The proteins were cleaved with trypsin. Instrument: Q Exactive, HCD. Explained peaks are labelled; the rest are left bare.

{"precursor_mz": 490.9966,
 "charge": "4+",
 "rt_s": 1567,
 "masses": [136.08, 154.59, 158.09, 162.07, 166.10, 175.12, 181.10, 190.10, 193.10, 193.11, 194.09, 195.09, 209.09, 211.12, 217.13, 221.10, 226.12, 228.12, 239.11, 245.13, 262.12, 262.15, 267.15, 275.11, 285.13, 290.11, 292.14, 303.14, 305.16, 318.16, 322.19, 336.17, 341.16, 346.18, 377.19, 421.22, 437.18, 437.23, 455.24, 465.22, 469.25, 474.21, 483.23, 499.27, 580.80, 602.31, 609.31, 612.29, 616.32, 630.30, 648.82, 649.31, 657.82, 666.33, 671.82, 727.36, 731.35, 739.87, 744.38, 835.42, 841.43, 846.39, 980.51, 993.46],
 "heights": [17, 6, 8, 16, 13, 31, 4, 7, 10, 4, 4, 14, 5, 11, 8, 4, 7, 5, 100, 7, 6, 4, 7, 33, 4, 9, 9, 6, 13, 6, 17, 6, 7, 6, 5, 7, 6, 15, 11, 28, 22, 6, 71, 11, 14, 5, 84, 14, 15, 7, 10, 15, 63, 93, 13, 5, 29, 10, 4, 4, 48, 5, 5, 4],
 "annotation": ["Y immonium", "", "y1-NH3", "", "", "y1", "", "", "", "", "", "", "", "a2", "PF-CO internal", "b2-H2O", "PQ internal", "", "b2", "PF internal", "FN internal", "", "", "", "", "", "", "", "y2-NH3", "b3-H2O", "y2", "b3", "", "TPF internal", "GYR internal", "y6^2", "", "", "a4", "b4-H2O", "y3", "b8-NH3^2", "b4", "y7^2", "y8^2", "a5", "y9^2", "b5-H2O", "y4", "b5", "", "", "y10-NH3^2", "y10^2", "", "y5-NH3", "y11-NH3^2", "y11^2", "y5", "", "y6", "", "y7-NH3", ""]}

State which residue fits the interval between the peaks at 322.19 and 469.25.
The step is 147.06; phenylalanine (F) has residue mass 147.07 and matches it.

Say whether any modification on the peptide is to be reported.
None.

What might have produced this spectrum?
HTPFFNGYRPQFFFR 99%

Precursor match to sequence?
Since the calculated m/z is 490.9956, the error works out to +2.0 ppm.

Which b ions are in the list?
b2, b3, b4 and b5.

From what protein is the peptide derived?
Elongation factor Tu (tuf, L7VVM9, Thermoclostridium stercorarium), residues 328 to 342.